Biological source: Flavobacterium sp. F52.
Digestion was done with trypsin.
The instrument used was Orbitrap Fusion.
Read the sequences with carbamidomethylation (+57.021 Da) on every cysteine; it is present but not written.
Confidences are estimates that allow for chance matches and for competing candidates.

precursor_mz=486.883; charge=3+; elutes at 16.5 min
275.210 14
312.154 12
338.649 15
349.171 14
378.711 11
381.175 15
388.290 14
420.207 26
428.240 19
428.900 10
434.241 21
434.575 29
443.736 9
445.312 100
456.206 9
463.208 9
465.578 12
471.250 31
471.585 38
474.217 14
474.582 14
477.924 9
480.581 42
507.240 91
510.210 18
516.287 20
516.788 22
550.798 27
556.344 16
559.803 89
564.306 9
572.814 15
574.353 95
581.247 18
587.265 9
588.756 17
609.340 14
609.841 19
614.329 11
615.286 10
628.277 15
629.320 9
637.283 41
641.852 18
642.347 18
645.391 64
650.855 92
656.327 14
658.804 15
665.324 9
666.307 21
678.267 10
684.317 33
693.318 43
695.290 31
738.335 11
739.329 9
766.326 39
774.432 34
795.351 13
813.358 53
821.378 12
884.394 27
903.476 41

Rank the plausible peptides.
  ANPHSMGAWSADSK (99%)

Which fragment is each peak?
y6+ (693.318), y12++ (637.283), b8+ (766.326), b7+ (695.290), internal PHSMGA (581.247), internal PHSMG (510.210), y11++ (588.756), y6-NH3++ (338.649), y12-H2O++ (628.277), y3+ (349.171), y8+ (821.378), a8+ (738.335), b7-NH3+ (678.267), y13+++ (463.208)